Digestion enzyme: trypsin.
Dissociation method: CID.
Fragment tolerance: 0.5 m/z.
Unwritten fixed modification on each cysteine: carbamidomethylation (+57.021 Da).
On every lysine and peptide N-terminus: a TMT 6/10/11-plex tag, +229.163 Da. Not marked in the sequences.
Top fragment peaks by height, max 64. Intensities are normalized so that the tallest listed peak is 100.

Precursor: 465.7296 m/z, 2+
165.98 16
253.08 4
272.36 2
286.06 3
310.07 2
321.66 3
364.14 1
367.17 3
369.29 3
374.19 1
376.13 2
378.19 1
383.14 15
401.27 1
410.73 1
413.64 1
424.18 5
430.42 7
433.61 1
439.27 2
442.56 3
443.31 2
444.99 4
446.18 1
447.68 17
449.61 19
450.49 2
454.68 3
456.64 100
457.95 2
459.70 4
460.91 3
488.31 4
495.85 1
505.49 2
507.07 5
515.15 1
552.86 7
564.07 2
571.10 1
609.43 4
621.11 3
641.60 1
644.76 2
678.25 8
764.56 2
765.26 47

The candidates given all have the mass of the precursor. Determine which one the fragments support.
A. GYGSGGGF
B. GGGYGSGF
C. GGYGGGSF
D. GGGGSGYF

Answer: C
b and y ions matched: 6 for A, 8 for B, 11 for C and 5 for D.

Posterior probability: 99%
Peak assignments: y1 165.98 | y2 253.08 | y4 367.17 | y5 424.18 | precursor-H2O^2+ 456.64 | b3 507.07 | b4 564.07 | b5 621.11 | b6 678.25 | b7 765.26